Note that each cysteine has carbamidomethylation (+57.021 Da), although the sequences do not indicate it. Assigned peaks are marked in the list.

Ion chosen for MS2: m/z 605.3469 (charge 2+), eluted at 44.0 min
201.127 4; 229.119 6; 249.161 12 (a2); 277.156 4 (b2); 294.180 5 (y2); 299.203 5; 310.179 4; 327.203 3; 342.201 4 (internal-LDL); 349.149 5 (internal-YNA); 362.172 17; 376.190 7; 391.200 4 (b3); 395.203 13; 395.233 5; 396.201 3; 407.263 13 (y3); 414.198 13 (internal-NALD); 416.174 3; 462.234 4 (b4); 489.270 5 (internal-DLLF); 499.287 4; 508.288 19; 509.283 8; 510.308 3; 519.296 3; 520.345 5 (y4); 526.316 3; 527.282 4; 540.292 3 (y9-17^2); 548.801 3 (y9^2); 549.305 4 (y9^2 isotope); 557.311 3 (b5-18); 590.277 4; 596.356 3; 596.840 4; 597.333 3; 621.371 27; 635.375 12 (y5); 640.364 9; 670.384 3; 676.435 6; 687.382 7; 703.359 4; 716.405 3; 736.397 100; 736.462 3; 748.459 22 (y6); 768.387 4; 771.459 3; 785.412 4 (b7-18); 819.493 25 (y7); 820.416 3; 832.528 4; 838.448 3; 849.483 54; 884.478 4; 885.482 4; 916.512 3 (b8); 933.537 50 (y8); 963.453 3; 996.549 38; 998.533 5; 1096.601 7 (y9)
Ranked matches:
* LYNALDLLFK | confident
Modifications: none
Intensity explained: 33%
Bond coverage: 8 of 9
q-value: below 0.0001
Stretches of unproven order: F9-K10

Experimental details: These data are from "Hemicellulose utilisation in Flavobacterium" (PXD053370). The sample was obtained from Flavobacterium sp. F52. Sample details: material: whole cells; medium: minimal A medium with glucose. The peptides result from digestion with trypsin. Measurements were performed with Orbitrap Fusion as the instrument.